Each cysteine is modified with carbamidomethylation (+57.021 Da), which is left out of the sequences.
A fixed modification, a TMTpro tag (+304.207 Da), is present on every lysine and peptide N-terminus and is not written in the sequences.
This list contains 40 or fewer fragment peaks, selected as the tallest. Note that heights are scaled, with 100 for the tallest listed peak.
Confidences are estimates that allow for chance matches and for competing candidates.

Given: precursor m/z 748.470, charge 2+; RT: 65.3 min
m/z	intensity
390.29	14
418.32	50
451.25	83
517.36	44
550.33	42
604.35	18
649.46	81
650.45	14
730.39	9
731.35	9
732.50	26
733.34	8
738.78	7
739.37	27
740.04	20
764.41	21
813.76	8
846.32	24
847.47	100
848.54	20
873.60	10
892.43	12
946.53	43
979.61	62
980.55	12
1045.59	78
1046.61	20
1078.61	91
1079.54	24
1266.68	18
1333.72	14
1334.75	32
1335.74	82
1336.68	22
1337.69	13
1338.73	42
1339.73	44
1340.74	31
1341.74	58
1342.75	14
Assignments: y1 +K = 451.25, y2 +V = 550.33, y3 +V = 649.46, y4 +D = 764.41, y5 +Q = 892.43, y6 +S = 979.61, y7 +V = 1078.61, b1 +I = 418.32, b2 +V = 517.36, b3 +S = 604.35, b4 +Q = 732.50, b5 +D = 847.47, b6 +V = 946.53, b7 +V = 1045.59, a1 = 390.29, parent-H2O++ = 739.37, y3 M+1 = 650.45, b4 M+1 = 733.34, b5 M+1 = 848.54, y6 M+1 = 980.55, b7 M+1 = 1046.61, y7 M+1 = 1079.54
Suggested sequence: IVSQDVVK (confidence 99%)
Molecular formula: C55[13C]14H120N12[15N]4O19 | Monoisotopic mass: 1494.9267 Da | Explained intensity: 66% | Backbone bonds with an ion: 7 of 7 | Order not shown by the fragments: none

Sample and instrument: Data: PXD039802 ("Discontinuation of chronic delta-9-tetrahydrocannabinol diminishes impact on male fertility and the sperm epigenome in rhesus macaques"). Taxonomy: Macaca mulatta. Recorded for this sample: run type: fraction series; material: seminal fluid; mixed conditions: pre-THC, moderate THC, heavy THC and post-discontinuation samples plus pooled reference. The proteins underwent trypsin digestion. Analysis was carried out on Orbitrap Fusion. Low-resolution MS/MS; allow 0.5 m/z on fragment masses.